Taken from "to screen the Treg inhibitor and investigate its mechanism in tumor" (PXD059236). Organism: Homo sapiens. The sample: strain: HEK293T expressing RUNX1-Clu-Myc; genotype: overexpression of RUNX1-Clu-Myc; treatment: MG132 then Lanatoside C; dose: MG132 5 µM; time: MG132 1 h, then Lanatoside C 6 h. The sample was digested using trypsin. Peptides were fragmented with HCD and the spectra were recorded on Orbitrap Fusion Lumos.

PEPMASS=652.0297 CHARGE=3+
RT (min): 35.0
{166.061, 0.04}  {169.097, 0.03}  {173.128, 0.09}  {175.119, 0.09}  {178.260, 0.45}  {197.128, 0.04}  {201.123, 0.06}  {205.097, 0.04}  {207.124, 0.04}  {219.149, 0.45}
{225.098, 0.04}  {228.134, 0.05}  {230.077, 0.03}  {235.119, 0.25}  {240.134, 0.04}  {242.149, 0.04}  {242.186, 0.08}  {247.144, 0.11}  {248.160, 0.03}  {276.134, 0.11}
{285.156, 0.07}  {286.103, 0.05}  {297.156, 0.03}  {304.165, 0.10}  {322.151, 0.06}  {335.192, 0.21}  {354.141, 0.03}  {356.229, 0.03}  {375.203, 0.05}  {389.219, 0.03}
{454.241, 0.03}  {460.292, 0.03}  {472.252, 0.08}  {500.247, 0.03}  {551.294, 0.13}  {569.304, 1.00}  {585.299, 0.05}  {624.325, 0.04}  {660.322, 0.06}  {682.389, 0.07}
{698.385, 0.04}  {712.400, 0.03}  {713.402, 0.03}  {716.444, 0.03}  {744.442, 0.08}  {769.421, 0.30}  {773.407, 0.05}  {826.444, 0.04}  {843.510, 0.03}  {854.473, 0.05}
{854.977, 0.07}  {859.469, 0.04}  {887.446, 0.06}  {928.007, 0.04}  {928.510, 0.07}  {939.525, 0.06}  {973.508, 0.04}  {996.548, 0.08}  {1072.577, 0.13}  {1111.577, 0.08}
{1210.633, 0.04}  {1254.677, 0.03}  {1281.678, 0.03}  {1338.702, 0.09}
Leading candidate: VFGALKGAVDGGLSIPHSTK
ID confidence: 99%
Modifications: none
Formula: C88H144N24O26
Calculated mass: 1953.0684 Da
Matched intensity: 77%
From protein: Large ribosomal subunit protein uL18 (RPL5, P46777)
Protein positions: 159-178
Species: Homo sapiens
Stretches of unproven order: L5-K6, T19-K20
Peaks accounted for: 173.128 internal LS-CO, 201.123 internal LS, 205.097 internal FG, 207.124 internal PH-CO, 219.149 a2, 225.098 internal HS, 228.134 internal GAV, 230.077 internal DGG, 235.119 internal PH, 242.149 internal GAL, 242.186 internal LK, 247.144 b2, 248.160 y2, 276.134 internal FGA, 285.156 y5++, 304.165 b3, 322.151 internal PHS, 335.192 y3, 356.229 internal KGAV, 375.203 b4, 389.219 internal FGAL, 454.241 y4-H2O, 472.252 y4, 551.294 y5-H2O, 569.304 y5, 682.389 y6, 716.444 a8, 744.442 b8, 769.421 y7, 843.510 b9, 854.473 y18++, 854.977 y18++ M+1, 928.007 y19++, 928.510 y19++ M+1, 939.525 y9, 996.548 y10, 1072.577 b12, 1111.577 y11, 1210.633 y12, 1254.677 b14-H2O, 1281.678 y13, 1338.702 y14